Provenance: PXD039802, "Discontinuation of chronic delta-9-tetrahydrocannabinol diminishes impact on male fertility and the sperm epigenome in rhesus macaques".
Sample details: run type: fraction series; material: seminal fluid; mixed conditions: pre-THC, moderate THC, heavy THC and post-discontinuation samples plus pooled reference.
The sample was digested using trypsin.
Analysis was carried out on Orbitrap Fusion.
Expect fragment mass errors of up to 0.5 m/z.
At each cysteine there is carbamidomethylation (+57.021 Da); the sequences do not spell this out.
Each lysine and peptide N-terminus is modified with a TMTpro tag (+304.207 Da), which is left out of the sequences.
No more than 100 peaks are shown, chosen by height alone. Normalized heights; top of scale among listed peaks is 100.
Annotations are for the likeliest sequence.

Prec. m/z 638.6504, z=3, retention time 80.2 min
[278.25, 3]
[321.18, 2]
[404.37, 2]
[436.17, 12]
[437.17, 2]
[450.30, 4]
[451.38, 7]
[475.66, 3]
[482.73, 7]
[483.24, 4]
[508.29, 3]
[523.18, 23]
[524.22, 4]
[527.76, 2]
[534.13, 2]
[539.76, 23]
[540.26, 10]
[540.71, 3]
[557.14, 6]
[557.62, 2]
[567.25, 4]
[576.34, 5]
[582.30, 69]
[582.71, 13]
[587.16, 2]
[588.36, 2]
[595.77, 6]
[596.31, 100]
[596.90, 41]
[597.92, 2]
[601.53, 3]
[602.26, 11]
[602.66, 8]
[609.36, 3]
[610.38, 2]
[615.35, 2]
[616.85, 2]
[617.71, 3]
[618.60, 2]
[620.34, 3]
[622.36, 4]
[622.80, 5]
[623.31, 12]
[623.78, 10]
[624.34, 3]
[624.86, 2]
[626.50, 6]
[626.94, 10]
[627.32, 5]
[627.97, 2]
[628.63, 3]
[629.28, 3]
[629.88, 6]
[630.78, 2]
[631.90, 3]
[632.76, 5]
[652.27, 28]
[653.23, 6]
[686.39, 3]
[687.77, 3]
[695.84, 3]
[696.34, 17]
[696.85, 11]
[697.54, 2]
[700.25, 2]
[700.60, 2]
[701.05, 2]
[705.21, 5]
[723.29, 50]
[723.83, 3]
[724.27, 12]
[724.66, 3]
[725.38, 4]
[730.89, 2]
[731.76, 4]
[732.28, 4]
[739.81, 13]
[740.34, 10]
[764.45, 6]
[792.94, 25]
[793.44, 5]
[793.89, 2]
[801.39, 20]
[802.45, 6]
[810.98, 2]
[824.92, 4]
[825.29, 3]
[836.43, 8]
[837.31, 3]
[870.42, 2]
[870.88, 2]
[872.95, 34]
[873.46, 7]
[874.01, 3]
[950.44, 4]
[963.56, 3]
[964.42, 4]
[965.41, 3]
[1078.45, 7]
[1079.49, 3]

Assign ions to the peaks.
596.31	b7^2
723.29	y6
652.27	y5
539.76	b6^2
523.18	y4
801.39	b4
696.34	b9^2
739.81	b10^2
436.17	y3
623.31	b8-H2O^2 or b8-NH3^2
836.43	y7
1078.45	b6
653.23	y5 isotope
802.45	b4 isotope
964.42	b5
567.25	b2
524.22	y4 isotope
950.44	y8
1079.49	b6 isotope
965.41	b5 isotope
620.34	b3-H2O
837.31	y7 isotope
437.17	y3 isotope

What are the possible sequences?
{"VYAYYNLAESCTR": "secure"}

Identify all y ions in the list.
y3, y4, y5, y6, y7 and y8.

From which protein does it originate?
Complement C3 (C3, H9EXI6), residues 1479 to 1491; the same sequence is also encoded elsewhere (other genes: 1).